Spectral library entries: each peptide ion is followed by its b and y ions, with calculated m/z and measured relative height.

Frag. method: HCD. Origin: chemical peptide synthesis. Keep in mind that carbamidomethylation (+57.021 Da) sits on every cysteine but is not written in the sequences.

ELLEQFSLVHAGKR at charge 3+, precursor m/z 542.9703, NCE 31
* [175.119,17] (y1)
* [216.140,8] (y4^2+)
* [243.134,72] (b2)
* [284.669,13] (y5^2+)
* [303.214,1] (y2)
* [334.204,10] (y6^2+)
* [356.218,6] (b3)
* [360.235,11] (y3)
* [390.746,12] (y7^2+)
* [431.272,21] (y4)
* [434.262,45] (y8^2+)
* [485.261,2] (b4)
* [507.796,92] (y9^2+)
* [568.331,45] (y5)
* [571.825,72] (y10^2+)
* [636.346,100] (y11^2+)
* [667.400,23] (y6)
* [692.888,83] (y12^2+)
* [749.430,3] (y13^2+)
* [780.484,9] (y7)
* [867.516,19] (y8)
* [1014.584,11] (y9)
* [1142.643,1] (y10)

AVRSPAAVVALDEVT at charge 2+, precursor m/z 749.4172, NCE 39
* [120.066,5] (y1)
* [171.113,10] (b2)
* [219.134,7] (y2)
* [327.190,7] (b7^2+)
* [327.214,4] (b3)
* [376.724,40] (b8^2+)
* [414.246,5] (b4)
* [426.259,24] (b9^2+)
* [461.777,7] (b10^2+)
* [582.336,8] (b6)
* [653.373,53] (b7)
* [752.441,100] (b8)
* [851.510,27] (b9)
* [922.547,31] (b10)
* [1035.631,5] (b11)
* [1150.658,21] (b12)
* [1279.700,8] (b13)

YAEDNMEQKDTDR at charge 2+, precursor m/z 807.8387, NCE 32
* [175.119,58] (y1)
* [235.108,74] (b2)
* [290.146,5] (y2)
* [364.150,21] (b3)
* [391.194,77] (y3)
* [479.177,19] (b4)
* [506.221,60] (y4)
* [511.732,4] (y8^2+)
* [568.754,47] (y9^2+)
* [593.220,13] (b5)
* [626.267,39] (y10^2+)
* [634.315,42] (y5)
* [690.788,84] (y11^2+)
* [724.261,12] (b6)
* [726.307,78] (y12^2+)
* [762.374,60] (y6)
* [891.417,100] (y7)
* [1022.457,51] (y8)
* [1136.500,46] (y9)
* [1224.484,15] (b10)
* [1251.527,45] (y10)
* [1380.570,23] (y11)
* [1440.558,10] (b12)
* [1451.607,4] (y12)

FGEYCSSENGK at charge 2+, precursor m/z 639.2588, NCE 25
* [147.113,4] (y1)
* [204.134,14] (y2)
* [205.097,54] (b2)
* [318.177,16] (y3)
* [334.140,78] (b3)
* [391.161,7] (y7^2+)
* [447.220,9] (y4)
* [472.693,19] (y8^2+)
* [497.203,20] (b4)
* [534.252,24] (y5)
* [537.214,10] (y9^2+)
* [565.725,9] (y10^2+)
* [621.284,71] (y6)
* [657.234,10] (b5)
* [744.266,4] (b6)
* [781.315,100] (y7)
* [831.298,2] (b7)
* [944.378,88] (y8)
* [960.340,3] (b8)
* [1073.420,22] (y9)
* [1130.442,41] (y10)

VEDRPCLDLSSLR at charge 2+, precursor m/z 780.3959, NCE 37
* [175.119,56] (y1)
* [229.118,17] (b2)
* [288.203,6] (y2)
* [344.145,5] (b3)
* [375.235,5] (y3)
* [462.267,9] (y4)
* [482.250,1] (y8^2+)
* [493.224,4] (b8^2+)
* [500.246,30] (b4)
* [530.776,16] (y9^2+)
* [549.766,1] (b9^2+)
* [575.351,100] (y5)
* [593.282,3] (b10^2+)
* [608.827,75] (y10^2+)
* [666.340,78] (y11^2+)
* [690.378,13] (y6)
* [757.330,17] (b6)
* [803.462,10] (y7)
* [870.414,5] (b7)
* [963.493,13] (y8)
* [985.441,85] (b8)
* [1060.546,77] (y9)
* [1098.525,8] (b9)
* [1185.557,6] (b10)
* [1272.589,12] (b11)
* [1385.673,5] (b12)

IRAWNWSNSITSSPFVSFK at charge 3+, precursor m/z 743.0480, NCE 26
* [147.113,3] (y1)
* [270.192,2] (b2)
* [294.181,3] (y2)
* [362.705,4] (y6^2+)
* [381.213,12] (y3)
* [406.221,2] (y7^2+)
* [414.219,4] (b6^2+)
* [457.735,3] (b7^2+)
* [480.282,3] (y4)
* [500.261,2] (y9^2+)
* [514.757,4] (b8^2+)
* [527.309,4] (b4)
* [558.273,26] (b9^2+)
* [614.815,3] (b10^2+)
* [627.350,1] (y5)
* [641.352,11] (b5)
* [657.340,3] (y12^2+)
* [665.339,12] (b11^2+)
* [708.855,1] (b12^2+)
* [724.403,33] (y6)
* [811.435,19] (y7)
* [827.431,13] (b6)
* [898.467,37] (y8)
* [914.463,10] (b7)
* [999.515,100] (y9)
* [1028.506,9] (b8)
* [1112.599,11] (y10)
* [1115.538,20] (b9)
* [1199.631,6] (y11)
* [1228.622,8] (b10)
* [1313.674,5] (y12)
* [1400.706,1] (y13)
* [1503.734,1] (b13)